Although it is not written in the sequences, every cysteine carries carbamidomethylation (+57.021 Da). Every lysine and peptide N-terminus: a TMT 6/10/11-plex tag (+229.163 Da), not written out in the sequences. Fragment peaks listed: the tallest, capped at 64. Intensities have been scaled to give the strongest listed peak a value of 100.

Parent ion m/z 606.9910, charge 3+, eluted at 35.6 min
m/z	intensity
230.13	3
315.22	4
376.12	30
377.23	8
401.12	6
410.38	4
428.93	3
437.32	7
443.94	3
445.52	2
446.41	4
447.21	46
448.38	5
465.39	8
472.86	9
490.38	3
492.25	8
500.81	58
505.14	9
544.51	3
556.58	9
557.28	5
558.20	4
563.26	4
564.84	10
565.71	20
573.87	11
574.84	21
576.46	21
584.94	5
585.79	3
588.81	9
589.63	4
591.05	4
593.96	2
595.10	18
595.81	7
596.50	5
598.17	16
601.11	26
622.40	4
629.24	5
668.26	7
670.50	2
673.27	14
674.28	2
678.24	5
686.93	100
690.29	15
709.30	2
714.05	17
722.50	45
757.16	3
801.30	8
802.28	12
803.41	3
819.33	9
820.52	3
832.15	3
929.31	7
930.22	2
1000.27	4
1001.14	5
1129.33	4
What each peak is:
686.93: b11^2+
500.81: b8^2+
447.21: y2
722.50: b12^2+
376.12: y1
601.11: prec-18^3+
576.46: y3
565.71: b9^2+
690.29: y4
673.27: b5
802.28: y5-17
573.87: y8^2+
505.14: b3
819.33: y5
801.30: b6
377.23: y1 isotope
929.31: b7
448.38: y2 isotope
622.40: b10^2+
820.52: y5 isotope
803.41: y5-17 isotope
674.28: b5 isotope
930.22: b7 isotope
Best match: TSSPAQQAENEAK
Reliability: 99%
Runners-up: none close
Modified residues: only the fixed ones; Formula: C70[13C]8H129N19[15N]2O28; Theoretical neutral mass: 1817.9525 Da; Backbone bonds with an ion: 9 of 12; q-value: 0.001; Order not shown by the fragments: T1-S3, P4-A5

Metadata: Species in the dataset: Homo sapiens and Mus musculus. Experimental condition: material: hippocampus; tmt channels: Ubqln2 knockout and wild type littermates mixed; method: TMT10-plex SPS-MS3, Orbitrap Fusion; fraction: 8. Cleavage enzyme: trypsin. The fragments were produced by CID. Fragment tolerance: 0.5 m/z.